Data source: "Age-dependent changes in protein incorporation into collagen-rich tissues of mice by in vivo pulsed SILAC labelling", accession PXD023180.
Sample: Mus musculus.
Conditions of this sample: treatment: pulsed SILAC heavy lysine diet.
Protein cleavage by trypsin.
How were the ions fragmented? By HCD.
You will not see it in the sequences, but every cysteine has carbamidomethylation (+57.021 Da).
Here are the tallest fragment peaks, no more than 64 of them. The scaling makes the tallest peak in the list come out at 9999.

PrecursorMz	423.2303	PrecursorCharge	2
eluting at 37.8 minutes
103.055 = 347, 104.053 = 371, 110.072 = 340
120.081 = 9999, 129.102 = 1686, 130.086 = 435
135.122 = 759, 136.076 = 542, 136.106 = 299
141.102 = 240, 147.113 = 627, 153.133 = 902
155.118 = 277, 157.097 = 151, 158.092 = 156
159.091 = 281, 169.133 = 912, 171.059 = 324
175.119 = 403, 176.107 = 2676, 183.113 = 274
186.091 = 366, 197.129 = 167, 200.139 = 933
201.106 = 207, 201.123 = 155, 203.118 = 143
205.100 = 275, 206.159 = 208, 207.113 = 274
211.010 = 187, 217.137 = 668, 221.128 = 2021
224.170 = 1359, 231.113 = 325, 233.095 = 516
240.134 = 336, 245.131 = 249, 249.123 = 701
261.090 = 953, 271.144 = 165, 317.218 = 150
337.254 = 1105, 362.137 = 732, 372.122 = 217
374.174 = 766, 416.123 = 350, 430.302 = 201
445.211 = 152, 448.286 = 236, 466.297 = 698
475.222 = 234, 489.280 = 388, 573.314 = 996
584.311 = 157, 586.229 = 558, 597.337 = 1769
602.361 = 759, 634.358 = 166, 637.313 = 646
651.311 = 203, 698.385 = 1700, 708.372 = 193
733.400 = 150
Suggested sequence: FTMELAK(+6.02), almost certain, 99%
Formula: C32[13C]6H62N8O11S
Matched intensity: 58%
Backbone bonds with an ion: 6 of 6
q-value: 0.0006
Source protein: Glutamate dehydrogenase 1, mitochondrial (Glud1, P26443)
Labelled peaks: 153.133 y1+ | 224.170 y2+ | 337.254 y3+ | 466.297 y4+ | 597.337 y5+ | 698.385 y6+ | 249.123 b2+ | 135.122 y1-H2O+ | 136.106 y1-NH3+ | 206.159 y2-H2O+ | 448.286 y4-H2O+ | 231.113 b2-H2O+ | 221.128 a2+ | 205.100 int(TM-CO) | 233.095 int(TM) | 261.090 int(ME) | 362.137 int(TME) | 374.174 int(MEL) | 445.211 int(MELA) | 475.222 int(TMEL) | 104.053 immonium M | 120.081 immonium F